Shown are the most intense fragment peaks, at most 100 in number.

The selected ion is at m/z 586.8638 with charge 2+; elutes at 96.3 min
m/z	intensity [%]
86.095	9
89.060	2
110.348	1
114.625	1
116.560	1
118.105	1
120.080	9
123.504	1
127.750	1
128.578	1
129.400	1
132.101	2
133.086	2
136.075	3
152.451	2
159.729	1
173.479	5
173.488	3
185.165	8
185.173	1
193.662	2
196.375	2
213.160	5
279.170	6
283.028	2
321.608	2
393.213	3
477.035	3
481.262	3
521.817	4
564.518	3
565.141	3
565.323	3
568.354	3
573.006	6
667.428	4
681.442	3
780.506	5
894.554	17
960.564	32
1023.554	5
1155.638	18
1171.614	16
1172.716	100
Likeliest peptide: VLANRLLNFL
Est. probability: 99%
Lower-ranked matches: n/a
PTMs: none; Monoisotopic mass: 1171.7077 Da; Backbone bonds with an ion: 5 of 9; Organism: Homo sapiens; Neutral mass: 1171.713 Da; Order taken from the database: V1-L2, A3-L6
Marked peaks:
m/z 86.095: imm(L/I)
m/z 120.080: imm(F)
m/z 132.101: y1+
m/z 185.165: a2+
m/z 213.160: b2+
m/z 279.170: y2+
m/z 393.213: y3+
m/z 667.428: b6+
m/z 780.506: b7+
m/z 894.554: b8+
m/z 960.564: y8+
m/z 1172.716: precursor+

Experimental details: Species sampled: Homo sapiens. Sample details: run type: fraction series; strain: SK-N-MC expressing HLA-A*02:01; material: cells; health: Ewing sarcoma; treatment: untreated; extract: HLA class I peptides (bb7.2 immunoprecipitation); fraction: 6. Protease: none. Instrument: Orbitrap Fusion.